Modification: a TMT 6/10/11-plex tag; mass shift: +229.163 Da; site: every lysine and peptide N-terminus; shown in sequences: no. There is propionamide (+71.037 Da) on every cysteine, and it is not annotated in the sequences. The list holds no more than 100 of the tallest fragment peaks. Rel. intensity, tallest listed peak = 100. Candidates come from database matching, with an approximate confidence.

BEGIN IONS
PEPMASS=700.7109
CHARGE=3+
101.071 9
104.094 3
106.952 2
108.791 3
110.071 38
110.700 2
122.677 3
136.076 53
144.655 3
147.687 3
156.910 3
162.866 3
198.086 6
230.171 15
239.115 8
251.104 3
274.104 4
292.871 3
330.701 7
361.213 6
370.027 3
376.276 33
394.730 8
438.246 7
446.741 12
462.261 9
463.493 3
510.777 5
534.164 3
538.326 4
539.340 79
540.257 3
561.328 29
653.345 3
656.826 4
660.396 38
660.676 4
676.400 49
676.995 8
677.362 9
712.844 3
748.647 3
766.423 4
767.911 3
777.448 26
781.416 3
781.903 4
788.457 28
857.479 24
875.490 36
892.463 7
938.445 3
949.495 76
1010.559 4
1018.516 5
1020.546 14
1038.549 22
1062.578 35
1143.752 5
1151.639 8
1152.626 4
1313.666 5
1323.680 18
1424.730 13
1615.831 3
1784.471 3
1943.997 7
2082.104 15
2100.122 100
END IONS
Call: MTVVQSYLGDTHYK
Reliability: near certain
Modifications: only the fixed ones
Bonds covered: 13 of 13
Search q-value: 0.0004
Organism: Mus musculus
Order taken from the database: none
Matched peaks:
- 101.071: imm(Q)
- 110.071: imm(H)
- 136.076: imm(Y)
- 230.171: whole tag
- 239.115: internal TH
- 251.104: internal SY
- 274.104: internal GDT
- 361.213: b1
- 376.276: y1
- 446.741: y5++
- 462.261: b2
- 539.340: y2
- 561.328: b3
- 660.396: b4
- 676.400: y3
- 777.448: y4
- 788.457: b5
- 857.479: b6-H2O
- 875.490: b6
- 949.495: y6
- 1010.559: a7
- 1020.546: b7-H2O
- 1038.549: b7
- 1062.578: y7
- 1151.639: b8
- 1323.680: b10
- 1424.730: b11
- 2100.122: prec

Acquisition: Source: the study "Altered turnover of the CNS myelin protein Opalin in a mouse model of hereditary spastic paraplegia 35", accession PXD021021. The sample derives from Mus musculus. Digestion was done with trypsin. Instrument | LTQ Orbitrap Velos. Multiply charged fragments may be listed at their singly charged m/z, since the data were charge-deconvoluted.